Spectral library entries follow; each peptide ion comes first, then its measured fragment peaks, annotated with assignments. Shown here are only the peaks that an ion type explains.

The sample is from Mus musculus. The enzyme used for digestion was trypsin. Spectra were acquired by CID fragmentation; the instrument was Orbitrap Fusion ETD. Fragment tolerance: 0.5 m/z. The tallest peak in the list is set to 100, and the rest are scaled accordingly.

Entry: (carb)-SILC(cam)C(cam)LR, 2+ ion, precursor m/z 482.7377
175.13 17 y1
226.13 16 b2-H2O
244.15 17 b2
288.18 8 y2
357.24 57 b3
358.23 7 b3 isotope
417.86 35 y6^2
448.14 71 y3
474.01 100 parent-H2O^2
517.30 15 b4
608.31 96 y4
609.27 21 y4 isotope
721.42 41 y5
722.39 13 y5 isotope
790.39 20 b6
791.32 7 b6 isotope
Confidence: 85%